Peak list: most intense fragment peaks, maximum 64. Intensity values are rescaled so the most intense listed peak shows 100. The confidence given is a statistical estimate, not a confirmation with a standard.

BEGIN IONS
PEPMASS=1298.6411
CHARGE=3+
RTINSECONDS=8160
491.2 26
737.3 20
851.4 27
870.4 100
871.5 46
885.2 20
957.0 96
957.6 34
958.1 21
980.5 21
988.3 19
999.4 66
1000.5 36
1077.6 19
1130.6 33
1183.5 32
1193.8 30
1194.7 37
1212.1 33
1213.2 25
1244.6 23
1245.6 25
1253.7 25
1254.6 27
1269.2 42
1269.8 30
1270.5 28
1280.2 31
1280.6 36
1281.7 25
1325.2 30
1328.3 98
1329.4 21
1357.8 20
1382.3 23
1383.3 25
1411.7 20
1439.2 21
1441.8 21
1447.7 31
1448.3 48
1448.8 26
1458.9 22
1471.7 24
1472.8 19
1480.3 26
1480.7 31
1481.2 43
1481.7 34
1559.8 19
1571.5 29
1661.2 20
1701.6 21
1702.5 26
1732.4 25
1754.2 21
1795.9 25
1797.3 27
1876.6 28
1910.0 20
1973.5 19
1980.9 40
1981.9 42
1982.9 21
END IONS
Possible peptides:
* [+304.2054]-ADNNFNK[+304.2054]EQ[+0.9840]QNAFYEILNMPNLNEEQR at M+1 (confidence 55%)
* [+304.2054]-ADNNFNK[+304.2054]EQQN[+0.9840]AFYEILN[+0.9840]MPNLNEEQR (confidence 10%)
Neutral mass: 3892.901 Da (M+1 peak)
Peaks accounted for for the first candidate: y8 999.4; y9 1130.6; y10 1244.6; y11 1357.8; y15 1910.0; y16 1980.9; b2 491.2; b6 980.5; b11++ 957.0; b15++ 1212.1; b17++ 1325.2; b18++ 1382.3; b19++ 1447.7; b25++ 1795.9; b19-NH3++ or b19-H2O++ 1439.2; y8 isotope 1000.5; y16 isotope 1981.9

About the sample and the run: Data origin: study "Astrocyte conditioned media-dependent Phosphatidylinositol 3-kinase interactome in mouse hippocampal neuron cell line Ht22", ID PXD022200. Sample from Mus musculus. Light formalin crosslinking, p85 PI3K immunoprecipitation, urea denaturation, TCEP/4-vinylpyridine, trypsin digest, iTRAQ 8plex, pooled; C18 pH 2 cleanup plus high-pH RP fractions; 260-min nano-LC C18, Orbitrap Fusion SPS-MS3 reporter quantification. Recorded for this sample: strain: Ht22; material: cells; extract: PI3K p85 immunoprecipitate; mixed channels: astrocyte conditioned media x3, cell-free media x3, blocking-peptide negative control. Proteolysis: trypsin. Instrument: Orbitrap Fusion (fragmentation by CID). Expect fragment mass errors of up to 0.5 m/z.